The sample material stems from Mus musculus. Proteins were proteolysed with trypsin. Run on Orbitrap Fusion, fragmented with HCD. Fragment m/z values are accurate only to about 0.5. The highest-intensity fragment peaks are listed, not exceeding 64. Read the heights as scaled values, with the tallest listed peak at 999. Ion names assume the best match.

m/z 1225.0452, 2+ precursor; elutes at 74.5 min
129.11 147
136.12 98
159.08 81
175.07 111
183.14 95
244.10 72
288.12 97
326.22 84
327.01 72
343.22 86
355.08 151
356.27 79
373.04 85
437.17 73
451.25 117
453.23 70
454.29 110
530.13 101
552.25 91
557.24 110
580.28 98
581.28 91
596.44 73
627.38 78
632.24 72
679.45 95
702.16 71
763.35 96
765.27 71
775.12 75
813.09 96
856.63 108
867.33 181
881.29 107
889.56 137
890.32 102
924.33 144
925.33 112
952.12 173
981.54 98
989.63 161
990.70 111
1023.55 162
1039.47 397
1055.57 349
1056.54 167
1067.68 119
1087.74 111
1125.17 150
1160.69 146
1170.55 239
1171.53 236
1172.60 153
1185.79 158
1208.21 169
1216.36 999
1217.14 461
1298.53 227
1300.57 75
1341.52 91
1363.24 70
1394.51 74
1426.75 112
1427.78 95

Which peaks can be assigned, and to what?
175.07 y1; 288.12 y2; 451.25 y3; 580.28 y4; 679.45 y5; 867.33 y7; 1055.57 y9; 1170.55 y10; 1298.53 y11; 1426.75 y12; 763.35 y13^2; 856.63 y15^2; 989.63 y17^2; 1039.47 y18^2; 1125.17 y20^2; 1160.69 y21^2; 373.04 b4; 924.33 b9; 1023.55 b10; 1394.51 b13; 981.54 y8-NH3; 183.14 b2-H2O; 355.08 b4-H2O; 454.29 b5-H2O; 557.24 b6-H2O; 1216.36 precursor-H2O^2; 136.12 imm Y; 1056.54 y9 13C; 1427.78 y12 13C

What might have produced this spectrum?
EAGDVCYADVQKDGMGMVEYLR
Est. probability: 0.99

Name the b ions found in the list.
b4, b9, b10 and b13.

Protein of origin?
Serine/arginine-rich splicing factor 9 (Srsf9, Q9D0B0), residues 134 to 155.

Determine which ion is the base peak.
The signal at m/z 1216.36 is annotated precursor-H2O^2: the whole peptide after loss of water.